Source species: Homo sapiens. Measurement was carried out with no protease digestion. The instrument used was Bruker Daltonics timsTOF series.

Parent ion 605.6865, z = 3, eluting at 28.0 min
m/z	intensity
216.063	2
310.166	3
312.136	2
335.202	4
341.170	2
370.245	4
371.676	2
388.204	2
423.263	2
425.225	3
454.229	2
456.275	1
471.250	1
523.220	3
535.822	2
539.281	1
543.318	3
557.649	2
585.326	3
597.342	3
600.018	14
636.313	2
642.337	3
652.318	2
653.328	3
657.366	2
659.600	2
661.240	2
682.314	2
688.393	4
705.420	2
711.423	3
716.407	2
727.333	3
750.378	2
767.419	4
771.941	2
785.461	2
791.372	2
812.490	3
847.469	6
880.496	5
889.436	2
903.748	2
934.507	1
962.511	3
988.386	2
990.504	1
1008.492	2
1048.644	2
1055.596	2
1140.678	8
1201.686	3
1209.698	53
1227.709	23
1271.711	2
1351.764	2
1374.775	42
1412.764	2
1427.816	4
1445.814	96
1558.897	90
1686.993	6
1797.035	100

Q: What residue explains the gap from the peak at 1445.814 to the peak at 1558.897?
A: They sit 113.083 apart, and that matches leucine or isoleucine (L/I) (residue mass 113.084).

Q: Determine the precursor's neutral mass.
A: 1814.038 Da, the result of (m/z minus 1.00728) times 3.

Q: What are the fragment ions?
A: 812.490 (y7) | 1140.678 (y10) | 1227.709 (y11) | 1374.775 (y12) | 1445.814 (y13) | 1558.897 (y14) | 1686.993 (y15) | 370.245 (b3) | 847.469 (b8) | 1209.698 (y11-H2O) | 1427.816 (y13-H2O) | 657.366 (b6-H2O) | 600.018 (precursor-NH3^3+)

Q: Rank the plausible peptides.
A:
1. QKIAFSATRTINVPLR, firm

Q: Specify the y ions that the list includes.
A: y7, y10, y11, y12, y13, y14 and y15.

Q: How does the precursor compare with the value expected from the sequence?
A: Expected m/z 605.6915; deviation -8.2 ppm.

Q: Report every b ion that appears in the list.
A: b3 and b8.

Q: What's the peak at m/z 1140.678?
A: The peak at m/z 1140.678 is y10: the last 10 residues (ATRTINVPLR), charge 1+.